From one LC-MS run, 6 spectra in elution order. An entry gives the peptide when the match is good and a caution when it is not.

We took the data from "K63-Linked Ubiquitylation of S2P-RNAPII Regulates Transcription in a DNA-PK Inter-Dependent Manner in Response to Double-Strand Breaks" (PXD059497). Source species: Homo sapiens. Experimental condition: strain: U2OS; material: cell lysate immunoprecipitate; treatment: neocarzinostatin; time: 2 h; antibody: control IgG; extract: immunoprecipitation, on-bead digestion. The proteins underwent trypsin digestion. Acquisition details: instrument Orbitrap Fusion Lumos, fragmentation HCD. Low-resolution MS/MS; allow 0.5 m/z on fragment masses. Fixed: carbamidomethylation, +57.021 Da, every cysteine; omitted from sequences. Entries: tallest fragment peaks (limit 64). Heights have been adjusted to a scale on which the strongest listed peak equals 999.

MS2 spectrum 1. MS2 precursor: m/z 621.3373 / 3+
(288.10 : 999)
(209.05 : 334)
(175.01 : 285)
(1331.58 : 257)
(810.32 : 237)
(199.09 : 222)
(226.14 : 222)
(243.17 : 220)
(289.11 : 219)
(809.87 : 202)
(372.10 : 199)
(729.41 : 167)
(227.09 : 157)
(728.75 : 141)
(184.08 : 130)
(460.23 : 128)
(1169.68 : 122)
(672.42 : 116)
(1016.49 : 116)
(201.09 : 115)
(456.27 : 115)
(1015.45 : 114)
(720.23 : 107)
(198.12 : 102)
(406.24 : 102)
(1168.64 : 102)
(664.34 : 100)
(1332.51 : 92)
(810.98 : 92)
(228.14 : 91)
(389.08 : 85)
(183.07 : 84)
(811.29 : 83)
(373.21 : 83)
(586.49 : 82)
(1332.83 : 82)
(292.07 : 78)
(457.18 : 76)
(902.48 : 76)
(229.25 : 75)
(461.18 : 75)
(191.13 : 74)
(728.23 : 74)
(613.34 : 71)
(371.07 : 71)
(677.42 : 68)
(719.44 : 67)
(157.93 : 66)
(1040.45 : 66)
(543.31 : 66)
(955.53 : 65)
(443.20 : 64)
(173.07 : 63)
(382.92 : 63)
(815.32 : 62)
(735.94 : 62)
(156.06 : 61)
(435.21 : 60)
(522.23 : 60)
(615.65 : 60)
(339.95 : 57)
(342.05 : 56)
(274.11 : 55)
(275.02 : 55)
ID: NKYQELINDIARDIR via the M+1 peak, probability 99%
Theoretical neutral mass: 1859.9854 Da
Protein match: Ras GTPase-activating-like protein IQGAP1 (IQGAP1, P46940)
Species: Homo sapiens
Residues the ladder does not order: N1-K2, E5-L6, I7-D9, I10-D13
Marked peaks:
(288.10 : 999) y2
(209.05 : 334) ?
(175.01 : 285) y1
(1331.58 : 257) ?
(810.32 : 237) y13^2
(199.09 : 222) ?
(226.14 : 222) b2-NH3
(243.17 : 220) b2
(289.11 : 219) ?
(809.87 : 202) ?
(372.10 : 199) y6^2
(729.41 : 167) ?
(227.09 : 157) ?
(728.75 : 141) y12^2
(184.08 : 130) ?
(460.23 : 128) ?
(1169.68 : 122) ?
(672.42 : 116) ?
(1016.49 : 116) ?
(201.09 : 115) ?
(456.27 : 115) ?
(1015.45 : 114) ?
(720.23 : 107) ?
(198.12 : 102) ?
(406.24 : 102) b3
(1168.64 : 102) ?
(664.34 : 100) y11^2
(1332.51 : 92) ?
(810.98 : 92) ?
(228.14 : 91) ?
(389.08 : 85) b3-NH3 or b6^2
(183.07 : 84) ?
(811.29 : 83) ?
(373.21 : 83) ?
(586.49 : 82) ?
(1332.83 : 82) ?
(292.07 : 78) ?
(457.18 : 76) ?
(902.48 : 76) ?
(229.25 : 75) ?
(461.18 : 75) ?
(191.13 : 74) ?
(728.23 : 74) ?
(613.34 : 71) y5-NH3
(371.07 : 71) ?
(677.42 : 68) ?
(719.44 : 67) y12-H2O^2
(157.93 : 66) y1-NH3
(1040.45 : 66) ?
(543.31 : 66) y9^2
(955.53 : 65) ?
(443.20 : 64) ?
(173.07 : 63) ?
(382.92 : 63) ?
(815.32 : 62) ?
(735.94 : 62) ?
(156.06 : 61) ?
(435.21 : 60) ?
(522.23 : 60) ?
(615.65 : 60) ?
(339.95 : 57) ?
(342.05 : 56) ?
(274.11 : 55) ?
(275.02 : 55) ?

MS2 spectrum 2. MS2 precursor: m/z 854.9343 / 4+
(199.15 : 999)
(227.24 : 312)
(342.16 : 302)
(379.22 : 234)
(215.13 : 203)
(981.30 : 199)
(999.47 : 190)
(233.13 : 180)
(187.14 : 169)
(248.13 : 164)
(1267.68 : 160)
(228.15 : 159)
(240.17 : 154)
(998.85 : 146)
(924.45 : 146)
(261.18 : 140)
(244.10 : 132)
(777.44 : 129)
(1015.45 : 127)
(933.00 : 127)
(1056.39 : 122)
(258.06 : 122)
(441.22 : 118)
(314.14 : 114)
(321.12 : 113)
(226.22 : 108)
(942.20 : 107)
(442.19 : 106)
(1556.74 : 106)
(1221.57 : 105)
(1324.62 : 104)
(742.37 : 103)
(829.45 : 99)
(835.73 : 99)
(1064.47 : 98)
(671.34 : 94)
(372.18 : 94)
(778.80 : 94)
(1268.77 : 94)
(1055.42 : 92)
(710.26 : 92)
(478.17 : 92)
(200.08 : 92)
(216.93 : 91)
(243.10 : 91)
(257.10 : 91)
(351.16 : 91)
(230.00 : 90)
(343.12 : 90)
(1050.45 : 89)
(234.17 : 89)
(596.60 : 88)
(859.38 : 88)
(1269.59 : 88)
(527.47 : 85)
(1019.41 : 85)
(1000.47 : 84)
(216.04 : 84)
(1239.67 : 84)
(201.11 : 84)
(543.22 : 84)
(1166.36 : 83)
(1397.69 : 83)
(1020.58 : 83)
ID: IIDVVKTGIEQGSDAGYLCESQKFGELVMTK via the M+1 peak, probability 98%
Theoretical neutral mass: 3414.7051 Da
Protein match: Trifunctional enzyme subunit alpha, mitochondrial (HADHA, P40939)
Species: Homo sapiens
Residues the ladder does not order: V5-T7, G8-S13, A15-L18, C19-E20, S21-K23, G25-L27, T30-K31
Marked peaks:
(199.15 : 999) a2
(227.24 : 312) b2
(342.16 : 302) b3
(379.22 : 234) y3
(215.13 : 203) ?
(981.30 : 199) y17^2
(999.47 : 190) ?
(233.13 : 180) ?
(187.14 : 169) ?
(248.13 : 164) y2
(1267.68 : 160) y11
(228.15 : 159) ?
(240.17 : 154) ?
(998.85 : 146) ?
(924.45 : 146) y8
(261.18 : 140) ?
(244.10 : 132) ?
(777.44 : 129) y7
(1015.45 : 127) ?
(933.00 : 127) ?
(1056.39 : 122) ?
(258.06 : 122) ?
(441.22 : 118) b4
(314.14 : 114) a3
(321.12 : 113) ?
(226.22 : 108) ?
(942.20 : 107) ?
(442.19 : 106) ?
(1556.74 : 106) y13
(1221.57 : 105) ?
(1324.62 : 104) y24^2
(742.37 : 103) ?
(829.45 : 99) ?
(835.73 : 99) ?
(1064.47 : 98) ?
(671.34 : 94) b13^2
(372.18 : 94) ?
(778.80 : 94) ?
(1268.77 : 94) y11 isotope
(1055.42 : 92) ?
(710.26 : 92) ?
(478.17 : 92) y4
(200.08 : 92) ?
(216.93 : 91) ?
(243.10 : 91) ?
(257.10 : 91) ?
(351.16 : 91) ?
(230.00 : 90) ?
(343.12 : 90) ?
(1050.45 : 89) ?
(234.17 : 89) ?
(596.60 : 88) ?
(859.38 : 88) ?
(1269.59 : 88) ?
(527.47 : 85) ?
(1019.41 : 85) ?
(1000.47 : 84) ?
(216.04 : 84) ?
(1239.67 : 84) ?
(201.11 : 84) ?
(543.22 : 84) ?
(1166.36 : 83) ?
(1397.69 : 83) ?
(1020.58 : 83) ?

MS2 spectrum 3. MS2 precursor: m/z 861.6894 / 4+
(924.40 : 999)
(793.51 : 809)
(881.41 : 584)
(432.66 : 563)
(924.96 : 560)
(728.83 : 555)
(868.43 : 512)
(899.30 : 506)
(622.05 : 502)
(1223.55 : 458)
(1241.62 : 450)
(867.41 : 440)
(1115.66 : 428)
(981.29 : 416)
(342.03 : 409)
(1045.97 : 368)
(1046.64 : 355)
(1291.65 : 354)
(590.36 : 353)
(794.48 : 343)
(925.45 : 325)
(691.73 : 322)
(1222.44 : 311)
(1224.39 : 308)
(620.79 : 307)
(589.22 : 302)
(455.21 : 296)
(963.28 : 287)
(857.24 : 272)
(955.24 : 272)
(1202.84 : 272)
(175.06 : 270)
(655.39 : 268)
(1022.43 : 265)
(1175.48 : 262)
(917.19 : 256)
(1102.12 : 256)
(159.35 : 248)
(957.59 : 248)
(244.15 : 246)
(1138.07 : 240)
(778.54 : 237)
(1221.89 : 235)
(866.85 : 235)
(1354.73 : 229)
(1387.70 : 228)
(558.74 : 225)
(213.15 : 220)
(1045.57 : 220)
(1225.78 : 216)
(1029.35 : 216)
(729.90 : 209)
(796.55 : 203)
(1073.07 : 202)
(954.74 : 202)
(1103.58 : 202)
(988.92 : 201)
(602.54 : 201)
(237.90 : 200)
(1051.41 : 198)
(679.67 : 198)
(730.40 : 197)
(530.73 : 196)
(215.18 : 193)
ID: EPSLRDSNPDEIEIDFETLKPTTLRELER via the M+1 peak, probability 90%
Theoretical neutral mass: 3441.7264 Da
Protein match: Bromodomain-containing protein 3 (BRD3, Q15059)
Species: Homo sapiens
Residues the ladder does not order: E1-P2, S3-N8, P9-E11, E17-L19, K20-E28
Marked peaks:
(924.40 : 999) y15^2
(793.51 : 809) y13^2
(881.41 : 584) ?
(432.66 : 563) ?
(924.96 : 560) ?
(728.83 : 555) ?
(868.43 : 512) ?
(899.30 : 506) b8
(622.05 : 502) y10^2
(1223.55 : 458) ?
(1241.62 : 450) ?
(867.41 : 440) y14^2
(1115.66 : 428) ?
(981.29 : 416) y16^2
(342.03 : 409) ?
(1045.97 : 368) y17^2
(1046.64 : 355) ?
(1291.65 : 354) ?
(590.36 : 353) ?
(794.48 : 343) ?
(925.45 : 325) ?
(691.73 : 322) ?
(1222.44 : 311) b11-H2O
(1224.39 : 308) ?
(620.79 : 307) b11^2
(589.22 : 302) ?
(455.21 : 296) ?
(963.28 : 287) ?
(857.24 : 272) precursor-H2O^4
(955.24 : 272) ?
(1202.84 : 272) ?
(175.06 : 270) y1
(655.39 : 268) ?
(1022.43 : 265) ?
(1175.48 : 262) ?
(917.19 : 256) ?
(1102.12 : 256) y18^2
(159.35 : 248) ?
(957.59 : 248) ?
(244.15 : 246) ?
(1138.07 : 240) ?
(778.54 : 237) ?
(1221.89 : 235) ?
(866.85 : 235) ?
(1354.73 : 229) ?
(1387.70 : 228) ?
(558.74 : 225) ?
(213.15 : 220) ?
(1045.57 : 220) ?
(1225.78 : 216) y10-NH3
(1029.35 : 216) ?
(729.90 : 209) ?
(796.55 : 203) ?
(1073.07 : 202) y27^3
(954.74 : 202) ?
(1103.58 : 202) ?
(988.92 : 201) ?
(602.54 : 201) ?
(237.90 : 200) ?
(1051.41 : 198) ?
(679.67 : 198) ?
(730.40 : 197) ?
(530.73 : 196) ?
(215.18 : 193) ?

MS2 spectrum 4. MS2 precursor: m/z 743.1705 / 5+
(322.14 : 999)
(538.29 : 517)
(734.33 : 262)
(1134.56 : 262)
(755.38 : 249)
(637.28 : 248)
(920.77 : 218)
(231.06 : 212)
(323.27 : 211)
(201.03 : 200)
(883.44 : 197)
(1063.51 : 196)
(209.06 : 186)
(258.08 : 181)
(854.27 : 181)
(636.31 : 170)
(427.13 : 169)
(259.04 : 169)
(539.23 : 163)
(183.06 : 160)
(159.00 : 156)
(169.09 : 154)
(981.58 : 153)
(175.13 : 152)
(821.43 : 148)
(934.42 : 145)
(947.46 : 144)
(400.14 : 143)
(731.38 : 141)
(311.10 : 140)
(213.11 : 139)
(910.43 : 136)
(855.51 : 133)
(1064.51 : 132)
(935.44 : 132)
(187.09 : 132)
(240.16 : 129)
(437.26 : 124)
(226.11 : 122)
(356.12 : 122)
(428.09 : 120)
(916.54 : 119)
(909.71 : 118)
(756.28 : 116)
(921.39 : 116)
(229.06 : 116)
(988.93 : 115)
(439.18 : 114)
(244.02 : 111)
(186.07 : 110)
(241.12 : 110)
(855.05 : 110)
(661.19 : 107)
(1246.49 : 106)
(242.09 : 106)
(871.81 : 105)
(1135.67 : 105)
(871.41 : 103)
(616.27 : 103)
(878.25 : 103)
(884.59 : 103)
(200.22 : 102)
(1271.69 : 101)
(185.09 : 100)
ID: EEDAEKAVIDLNNRWFNGQPIHAELSPVTDFR via the M+1 peak, probability 98%
Theoretical neutral mass: 3709.8125 Da
Protein match: Splicing factor U2AF 35 kDa subunit (U2AF1, Q01081)
Species: Homo sapiens
Residues the ladder does not order: E1-V8, I9-D10, L11-I21
Marked peaks:
(322.14 : 999) y2
(538.29 : 517) y4
(734.33 : 262) y6
(1134.56 : 262) y10
(755.38 : 249) ?
(637.28 : 248) y5
(920.77 : 218) ?
(231.06 : 212) a2
(323.27 : 211) ?
(201.03 : 200) ?
(883.44 : 197) ?
(1063.51 : 196) y9
(209.06 : 186) ?
(258.08 : 181) ?
(854.27 : 181) ?
(636.31 : 170) y11^2
(427.13 : 169) b4-H2O
(259.04 : 169) ?
(539.23 : 163) y4 isotope
(183.06 : 160) ?
(159.00 : 156) Imm-W
(169.09 : 154) ?
(981.58 : 153) ?
(175.13 : 152) y1
(821.43 : 148) y7
(934.42 : 145) y8
(947.46 : 144) y24^3
(400.14 : 143) ?
(731.38 : 141) ?
(311.10 : 140) ?
(213.11 : 139) ?
(910.43 : 136) ?
(855.51 : 133) ?
(1064.51 : 132) y9 isotope
(935.44 : 132) ?
(187.09 : 132) ?
(240.16 : 129) ?
(437.26 : 124) y3
(226.11 : 122) ?
(356.12 : 122) b3-H2O
(428.09 : 120) ?
(916.54 : 119) ?
(909.71 : 118) ?
(756.28 : 116) ?
(921.39 : 116) ?
(229.06 : 116) ?
(988.93 : 115) ?
(439.18 : 114) ?
(244.02 : 111) ?
(186.07 : 110) ?
(241.12 : 110) ?
(855.05 : 110) ?
(661.19 : 107) ?
(1246.49 : 106) ?
(242.09 : 106) ?
(871.81 : 105) ?
(1135.67 : 105) ?
(871.41 : 103) y22^3
(616.27 : 103) ?
(878.25 : 103) ?
(884.59 : 103) ?
(200.22 : 102) ?
(1271.69 : 101) y11
(185.09 : 100) ?

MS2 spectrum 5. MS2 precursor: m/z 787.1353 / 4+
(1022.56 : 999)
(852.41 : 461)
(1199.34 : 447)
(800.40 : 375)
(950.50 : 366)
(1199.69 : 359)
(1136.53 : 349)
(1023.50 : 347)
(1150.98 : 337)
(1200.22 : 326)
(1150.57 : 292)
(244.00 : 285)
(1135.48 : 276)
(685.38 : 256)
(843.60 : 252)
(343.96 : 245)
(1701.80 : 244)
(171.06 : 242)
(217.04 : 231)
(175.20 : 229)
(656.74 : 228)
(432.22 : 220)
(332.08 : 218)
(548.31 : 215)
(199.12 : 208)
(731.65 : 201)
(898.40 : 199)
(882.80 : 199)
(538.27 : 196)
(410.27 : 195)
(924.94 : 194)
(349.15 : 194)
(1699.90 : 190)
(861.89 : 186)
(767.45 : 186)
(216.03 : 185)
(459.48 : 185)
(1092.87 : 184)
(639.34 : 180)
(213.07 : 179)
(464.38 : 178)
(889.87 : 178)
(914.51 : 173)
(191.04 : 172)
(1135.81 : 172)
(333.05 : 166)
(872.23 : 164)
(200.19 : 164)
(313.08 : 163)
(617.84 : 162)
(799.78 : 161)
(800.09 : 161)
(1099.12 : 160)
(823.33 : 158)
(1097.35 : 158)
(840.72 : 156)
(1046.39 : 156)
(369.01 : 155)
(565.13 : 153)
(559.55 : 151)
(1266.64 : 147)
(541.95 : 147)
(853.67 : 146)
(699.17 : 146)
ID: N[Deamidated]TDQASMPDNTAAQKVSHLLGINVTDFTR, probability 30% / NTDQASMPDN[Deamidated]TAAQKVSHLLGINVTDFTR, probability 25% / NTDQASMPDNTAAQ[Deamidated]KVSHLLGINVTDFTR, probability 15% / NTDQ[Deamidated]ASMPDNTAAQKVSHLLGINVTDFTR, probability 10%
Marked peaks for the first candidate:
(1022.56 : 999) y9
(852.41 : 461) y7
(1199.34 : 447) y22^2
(800.40 : 375) ?
(950.50 : 366) y17^2
(1199.69 : 359) ?
(1136.53 : 349) ?
(1023.50 : 347) y9 isotope
(1150.98 : 337) y21^2
(1200.22 : 326) ?
(1150.57 : 292) ?
(244.00 : 285) ?
(1135.48 : 276) y10
(685.38 : 256) ?
(843.60 : 252) y23^3
(343.96 : 245) ?
(1701.80 : 244) ?
(171.06 : 242) ?
(217.04 : 231) b2
(175.20 : 229) y1
(656.74 : 228) ?
(432.22 : 220) ?
(332.08 : 218) b3
(548.31 : 215) ?
(199.12 : 208) b2-H2O
(731.65 : 201) ?
(898.40 : 199) ?
(882.80 : 199) ?
(538.27 : 196) y4
(410.27 : 195) ?
(924.94 : 194) ?
(349.15 : 194) ?
(1699.90 : 190) y15
(861.89 : 186) ?
(767.45 : 186) y21^3
(216.03 : 185) ?
(459.48 : 185) ?
(1092.87 : 184) ?
(639.34 : 180) y5
(213.07 : 179) ?
(464.38 : 178) ?
(889.87 : 178) ?
(914.51 : 173) y16^2
(191.04 : 172) ?
(1135.81 : 172) ?
(333.05 : 166) ?
(872.23 : 164) ?
(200.19 : 164) ?
(313.08 : 163) ?
(617.84 : 162) ?
(799.78 : 161) y22^3
(800.09 : 161) ?
(1099.12 : 160) ?
(823.33 : 158) ?
(1097.35 : 158) ?
(840.72 : 156) ?
(1046.39 : 156) ?
(369.01 : 155) ?
(565.13 : 153) ?
(559.55 : 151) ?
(1266.64 : 147) ?
(541.95 : 147) ?
(853.67 : 146) ?
(699.17 : 146) ?

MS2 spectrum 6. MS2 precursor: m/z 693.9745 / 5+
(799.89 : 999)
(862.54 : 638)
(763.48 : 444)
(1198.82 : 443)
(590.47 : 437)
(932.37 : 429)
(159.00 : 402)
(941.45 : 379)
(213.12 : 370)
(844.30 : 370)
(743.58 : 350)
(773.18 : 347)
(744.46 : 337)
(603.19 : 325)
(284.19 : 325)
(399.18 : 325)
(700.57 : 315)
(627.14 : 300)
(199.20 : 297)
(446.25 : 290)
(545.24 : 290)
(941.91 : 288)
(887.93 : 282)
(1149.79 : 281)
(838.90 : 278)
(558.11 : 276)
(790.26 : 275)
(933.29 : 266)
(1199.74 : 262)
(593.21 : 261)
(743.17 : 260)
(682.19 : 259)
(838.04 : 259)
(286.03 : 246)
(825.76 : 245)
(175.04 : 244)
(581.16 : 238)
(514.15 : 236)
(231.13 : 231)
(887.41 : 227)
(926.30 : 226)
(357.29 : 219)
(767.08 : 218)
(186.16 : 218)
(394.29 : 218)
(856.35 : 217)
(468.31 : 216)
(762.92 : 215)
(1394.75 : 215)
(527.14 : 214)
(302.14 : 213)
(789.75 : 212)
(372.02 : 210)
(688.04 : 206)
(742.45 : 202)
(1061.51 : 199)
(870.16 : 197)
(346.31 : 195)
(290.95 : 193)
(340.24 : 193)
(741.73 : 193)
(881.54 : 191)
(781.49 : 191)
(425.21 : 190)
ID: KVQSDGQIVLVDDWIKLQISHEAAACITGLR via the M+2 peak, probability 85%
Theoretical neutral mass: 3462.8293 Da
Protein match: ATP-dependent RNA helicase A (DHX9, Q08211)
Species: Homo sapiens
Residues the ladder does not order: K1-Q7, V9-L10, V11-W14, K16-H21, A25-I27, T28-L30
Marked peaks:
(799.89 : 999) y21^3
(862.54 : 638) ?
(763.48 : 444) ?
(1198.82 : 443) y11 or y21^2
(590.47 : 437) y16^3
(932.37 : 429) y9
(159.00 : 402) Imm-W
(941.45 : 379) y17^2
(213.12 : 370) ?
(844.30 : 370) ?
(743.58 : 350) b7
(773.18 : 347) ?
(744.46 : 337) ?
(603.19 : 325) ?
(284.19 : 325) ?
(399.18 : 325) ?
(700.57 : 315) ?
(627.14 : 300) ?
(199.20 : 297) ?
(446.25 : 290) y4
(545.24 : 290) ?
(941.91 : 288) ?
(887.93 : 282) ?
(1149.79 : 281) ?
(838.90 : 278) ?
(558.11 : 276) ?
(790.26 : 275) y7
(933.29 : 266) y9 isotope
(1199.74 : 262) ?
(593.21 : 261) ?
(743.17 : 260) ?
(682.19 : 259) ?
(838.04 : 259) ?
(286.03 : 246) ?
(825.76 : 245) ?
(175.04 : 244) y1
(581.16 : 238) ?
(514.15 : 236) ?
(231.13 : 231) ?
(887.41 : 227) ?
(926.30 : 226) ?
(357.29 : 219) ?
(767.08 : 218) ?
(186.16 : 218) ?
(394.29 : 218) ?
(856.35 : 217) b8
(468.31 : 216) ?
(762.92 : 215) ?
(1394.75 : 215) ?
(527.14 : 214) ?
(302.14 : 213) ?
(789.75 : 212) ?
(372.02 : 210) ?
(688.04 : 206) ?
(742.45 : 202) ?
(1061.51 : 199) y10
(870.16 : 197) ?
(346.31 : 195) ?
(290.95 : 193) ?
(340.24 : 193) ?
(741.73 : 193) ?
(881.54 : 191) ?
(781.49 : 191) ?
(425.21 : 190) ?